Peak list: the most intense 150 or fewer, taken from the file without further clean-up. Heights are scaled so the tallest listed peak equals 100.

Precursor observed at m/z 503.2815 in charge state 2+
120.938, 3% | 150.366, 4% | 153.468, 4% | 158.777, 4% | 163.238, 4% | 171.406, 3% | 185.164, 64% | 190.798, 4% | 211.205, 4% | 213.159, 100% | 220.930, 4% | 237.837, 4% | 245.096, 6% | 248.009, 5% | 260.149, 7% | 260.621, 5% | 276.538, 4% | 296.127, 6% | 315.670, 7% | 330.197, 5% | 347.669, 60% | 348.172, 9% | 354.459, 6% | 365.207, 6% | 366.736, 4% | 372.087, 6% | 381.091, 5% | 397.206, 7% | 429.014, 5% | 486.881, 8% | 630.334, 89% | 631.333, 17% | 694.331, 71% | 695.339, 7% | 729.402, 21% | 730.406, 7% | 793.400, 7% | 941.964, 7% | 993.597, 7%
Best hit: VLVPM(+15.99)GFAR
P(correct): 0.90
Mods: oxidation on M5 | Elemental formula: C46H76N12O11S | Precursor mass error: +0.7 ppm | Share of listed intensity explained: 80% | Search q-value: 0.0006 | Organism: Candidatus Thiodictyon | Residues the ladder does not order: V1-L2, P4-R9
Explained peaks: 185.164 = a2 | 213.159 = b2 | 245.096 = PM(+15.99) internal | 315.670 = y6-64(2+) | 347.669 = y6(2+) | 348.172 = y6(2+) M+1 | 365.207 = y7-64(2+) | 397.206 = y7(2+) | 630.334 = y6-64 | 631.333 = y6-64 M+1 | 694.331 = y6 | 695.339 = y6 M+1 | 729.402 = y7-64 | 730.406 = y7-64 M+1 | 793.400 = y7

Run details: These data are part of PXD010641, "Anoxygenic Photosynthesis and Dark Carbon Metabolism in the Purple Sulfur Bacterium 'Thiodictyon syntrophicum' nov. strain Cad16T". The specimen is from Candidatus Thiodictyon syntrophicum str. Cad16. The sample was digested using trypsin. MS instrument: Q Exactive | fragmentation: HCD.